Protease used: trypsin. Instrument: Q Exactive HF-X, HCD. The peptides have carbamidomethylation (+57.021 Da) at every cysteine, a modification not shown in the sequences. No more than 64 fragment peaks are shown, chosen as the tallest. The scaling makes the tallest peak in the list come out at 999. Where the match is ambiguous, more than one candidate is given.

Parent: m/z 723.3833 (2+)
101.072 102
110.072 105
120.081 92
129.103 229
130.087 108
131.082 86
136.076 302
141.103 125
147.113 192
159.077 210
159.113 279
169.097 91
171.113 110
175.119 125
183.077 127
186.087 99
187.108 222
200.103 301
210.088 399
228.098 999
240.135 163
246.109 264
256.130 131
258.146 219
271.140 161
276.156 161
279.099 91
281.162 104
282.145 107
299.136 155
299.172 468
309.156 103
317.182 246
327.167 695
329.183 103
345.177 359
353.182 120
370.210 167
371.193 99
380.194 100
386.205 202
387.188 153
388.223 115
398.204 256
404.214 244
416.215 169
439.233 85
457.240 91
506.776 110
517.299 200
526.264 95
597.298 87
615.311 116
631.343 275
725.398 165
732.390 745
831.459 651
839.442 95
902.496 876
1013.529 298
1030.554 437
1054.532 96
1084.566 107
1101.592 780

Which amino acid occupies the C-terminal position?
K = lysine.

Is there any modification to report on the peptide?
No, none.

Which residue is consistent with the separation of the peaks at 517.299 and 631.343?
Peak-to-peak difference 114.044; matches asparagine (N), residue mass 114.043.

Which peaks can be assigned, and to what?
imm(Q) = 101.072 | y1-H2O = 129.103 | y1-NH3 = 130.087 | a2 = 131.082 | y1 = 147.113 | b2 = 159.077 | internal SV-CO = 159.113 | internal SV-H2O = 169.097 | internal VA = 171.113 | internal SV = 187.108 | internal AQ = 200.103 | b3-H2O = 228.098 | b3 = 246.109 | y2-H2O = 258.146 | internal AQA = 271.140 | y2 = 276.156 | internal VAQ = 299.172 | a4 = 317.182 | b4-H2O = 327.167 | internal TNL = 329.183 | b4 = 345.177 | internal LQE-H2O = 353.182 | internal VAQA = 370.210 | internal LQE = 371.193 | y3-H2O = 386.205 | y3-NH3 = 387.188 | a5 = 388.223 | b5-H2O = 398.204 | y3 = 404.214 | b5 = 416.215 | internal TNLQ = 457.240 | y9-H2O(2+) = 506.776 | y4 = 517.299 | b6-H2O = 526.264 | b7-H2O = 597.298 | b7 = 615.311 | y5 = 631.343 | y6 = 732.390 | y7 = 831.459 | y8 = 902.496 | y9-NH3 = 1013.529 | y9 = 1030.554 | y10-NH3 = 1084.566 | y10 = 1101.592

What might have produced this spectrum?
ASSVAQAVTNLQEK
Probability correct: 99%

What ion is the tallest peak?
m/z 228.098 is due to b3-H2O, that is, the first 3 residues (ASS), charge 1+ after loss of water.

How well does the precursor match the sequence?
-0.1 ppm, based on a calculated m/z of 723.3834.

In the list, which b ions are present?
b2, b3, b4, b5 and b7.